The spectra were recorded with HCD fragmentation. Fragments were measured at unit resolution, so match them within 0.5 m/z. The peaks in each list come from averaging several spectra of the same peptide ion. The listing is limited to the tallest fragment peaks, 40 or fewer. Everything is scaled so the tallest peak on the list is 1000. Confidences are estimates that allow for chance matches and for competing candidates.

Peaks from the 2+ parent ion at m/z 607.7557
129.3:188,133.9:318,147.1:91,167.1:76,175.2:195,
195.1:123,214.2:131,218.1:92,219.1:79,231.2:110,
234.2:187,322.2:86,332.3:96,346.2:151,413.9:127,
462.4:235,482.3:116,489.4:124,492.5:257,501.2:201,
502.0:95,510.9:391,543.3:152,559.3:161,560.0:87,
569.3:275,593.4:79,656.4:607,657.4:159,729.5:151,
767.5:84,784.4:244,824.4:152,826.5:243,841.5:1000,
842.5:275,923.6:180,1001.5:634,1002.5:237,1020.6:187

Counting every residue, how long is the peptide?
It contains 11 residues.

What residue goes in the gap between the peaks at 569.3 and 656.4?
The residue matching the gap of 87.1 is serine (S), residue mass 87.0.

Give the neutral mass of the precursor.
1213.497 Da, obtained as 2 × (m/z − 1.00728).

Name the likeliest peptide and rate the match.
- GGVC(cam)GQSSC(cam)FR 99%

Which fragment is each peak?
175.2	y1
214.2	b3
322.2	y2
346.2	a4
482.3	y3
492.5	y8-H2O 2+
501.2	y8 2+
559.3	b6
569.3	y4
656.4	y5
657.4	y5 M+1
784.4	y6
824.4	y7-NH3
841.5	y7
842.5	y7 M+1
1001.5	y8
1002.5	y8 M+1